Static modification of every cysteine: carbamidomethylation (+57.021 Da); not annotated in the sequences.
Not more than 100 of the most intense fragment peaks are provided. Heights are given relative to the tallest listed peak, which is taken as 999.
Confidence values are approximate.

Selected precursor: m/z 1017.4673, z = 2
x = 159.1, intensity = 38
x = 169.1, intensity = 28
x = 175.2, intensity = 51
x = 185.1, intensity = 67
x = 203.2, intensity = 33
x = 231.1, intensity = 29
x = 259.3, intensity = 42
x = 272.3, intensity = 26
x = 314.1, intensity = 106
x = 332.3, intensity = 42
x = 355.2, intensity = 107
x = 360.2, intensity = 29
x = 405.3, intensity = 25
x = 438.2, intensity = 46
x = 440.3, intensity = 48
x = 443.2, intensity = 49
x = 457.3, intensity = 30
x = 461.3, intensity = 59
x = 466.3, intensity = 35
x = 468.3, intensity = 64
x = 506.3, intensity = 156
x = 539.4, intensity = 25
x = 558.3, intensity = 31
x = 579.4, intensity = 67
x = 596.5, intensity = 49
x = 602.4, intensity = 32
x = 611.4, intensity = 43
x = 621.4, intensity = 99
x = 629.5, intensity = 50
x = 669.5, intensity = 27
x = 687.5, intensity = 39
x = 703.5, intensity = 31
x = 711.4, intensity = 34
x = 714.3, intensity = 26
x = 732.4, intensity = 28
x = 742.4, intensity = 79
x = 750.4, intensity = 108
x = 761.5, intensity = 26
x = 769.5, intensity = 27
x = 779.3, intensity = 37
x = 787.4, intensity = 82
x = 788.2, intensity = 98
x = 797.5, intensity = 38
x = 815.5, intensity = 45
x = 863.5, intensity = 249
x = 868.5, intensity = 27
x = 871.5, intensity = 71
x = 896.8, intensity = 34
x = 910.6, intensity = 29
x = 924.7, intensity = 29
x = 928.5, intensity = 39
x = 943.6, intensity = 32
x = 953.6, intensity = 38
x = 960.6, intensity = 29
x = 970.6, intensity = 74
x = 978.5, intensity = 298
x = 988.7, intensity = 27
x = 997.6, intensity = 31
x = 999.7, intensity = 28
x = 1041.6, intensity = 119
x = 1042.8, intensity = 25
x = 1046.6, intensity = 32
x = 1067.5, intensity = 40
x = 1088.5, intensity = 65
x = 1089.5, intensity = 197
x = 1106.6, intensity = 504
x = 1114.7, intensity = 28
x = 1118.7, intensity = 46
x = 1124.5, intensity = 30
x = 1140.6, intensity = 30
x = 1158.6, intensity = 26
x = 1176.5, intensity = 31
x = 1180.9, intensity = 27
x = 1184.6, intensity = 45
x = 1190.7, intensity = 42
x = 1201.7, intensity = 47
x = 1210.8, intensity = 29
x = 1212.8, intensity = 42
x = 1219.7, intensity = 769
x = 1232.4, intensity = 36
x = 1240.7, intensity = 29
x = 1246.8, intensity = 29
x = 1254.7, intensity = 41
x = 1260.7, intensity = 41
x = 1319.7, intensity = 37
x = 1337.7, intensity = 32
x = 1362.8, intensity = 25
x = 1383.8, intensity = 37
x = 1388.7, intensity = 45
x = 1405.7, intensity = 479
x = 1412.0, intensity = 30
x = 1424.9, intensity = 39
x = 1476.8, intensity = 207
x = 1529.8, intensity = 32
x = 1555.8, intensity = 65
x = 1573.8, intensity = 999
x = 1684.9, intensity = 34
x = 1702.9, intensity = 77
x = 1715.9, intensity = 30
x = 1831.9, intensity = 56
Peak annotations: 159.1 = Imm-W, 185.1 = b2-H2O+, 203.2 = b2+, 314.1 = b3-H2O+, 332.3 = b3+, 405.3 = y3+, 443.2 = b4-H2O+, 461.3 = b4+, 506.3 = y4+, 558.3 = b5+, 611.4 = b6-H2O+, 621.4 = y5+, 629.5 = b6+, 703.5 = y11++, 732.4 = y6-H2O+, 750.4 = y6+, 787.4 = a7+ or y13++, 797.5 = b7-H2O+, 815.5 = b7+, 863.5 = y7+, 910.6 = b8-H2O+, 928.5 = b8+, 960.6 = y8-H2O+, 978.5 = y8+, 1088.5 = y9-H2O+, 1089.5 = y9-NH3+, 1106.6 = y9+, 1201.7 = y10-H2O+, 1219.7 = y10+, 1388.7 = y11-NH3+, 1405.7 = y11+, 1476.8 = y12+, 1555.8 = y13-H2O+, 1573.8 = y13+, 1684.9 = y14-H2O+
Assignment: TTEEPAWLQDLEDTTER (prob. 99%)
Modified residues: none; Theoretical neutral mass: 2032.9225 Da; Error: -1.2 ppm; Intensity explained: 66%; Bonds covered: 13 of 16; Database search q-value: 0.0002; Stretches of unproven order: T15-R17

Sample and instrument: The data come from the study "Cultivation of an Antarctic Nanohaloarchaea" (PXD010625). The proteins underwent trypsin digestion. Mass spectrometer: Orbitrap Fusion Lumos. Fragments were measured at unit resolution, so match them within 0.5 m/z.